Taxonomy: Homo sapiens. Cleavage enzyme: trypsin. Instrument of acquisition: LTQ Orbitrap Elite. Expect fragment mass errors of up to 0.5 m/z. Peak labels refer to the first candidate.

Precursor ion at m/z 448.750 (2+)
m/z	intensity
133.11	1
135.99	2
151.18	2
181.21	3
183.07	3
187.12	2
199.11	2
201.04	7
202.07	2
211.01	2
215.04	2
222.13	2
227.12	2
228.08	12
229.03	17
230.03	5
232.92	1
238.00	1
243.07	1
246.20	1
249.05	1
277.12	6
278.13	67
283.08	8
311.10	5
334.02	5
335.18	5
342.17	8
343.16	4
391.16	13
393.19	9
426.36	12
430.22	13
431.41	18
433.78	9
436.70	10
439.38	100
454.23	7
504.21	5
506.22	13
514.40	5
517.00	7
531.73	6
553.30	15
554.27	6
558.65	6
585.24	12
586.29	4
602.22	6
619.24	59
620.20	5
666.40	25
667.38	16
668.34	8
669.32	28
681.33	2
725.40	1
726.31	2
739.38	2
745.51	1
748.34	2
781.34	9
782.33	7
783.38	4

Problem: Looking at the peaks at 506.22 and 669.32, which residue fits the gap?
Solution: The interval measures 163.10 and matches tyrosine (Y), residue mass 163.06.

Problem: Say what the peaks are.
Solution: 181.21 = y1 +R[+6.0201] | 278.13 = y2 +P | 393.19 = y3 +D | 506.22 = y4 +L | 669.32 = y5 +Y | 228.08 = b2 +LN | 391.16 = b3 +Y | 504.21 = b4 +L | 619.24 = b5 +D | 211.01 = b2-17 | 602.22 = b5-17 | 439.38 = prec-18^2+ | 135.99 = imm(Y) | 620.20 = b5 isotope

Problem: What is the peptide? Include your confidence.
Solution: LNYLDPR[+6.0201] - 99%

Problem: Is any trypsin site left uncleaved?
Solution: No, none.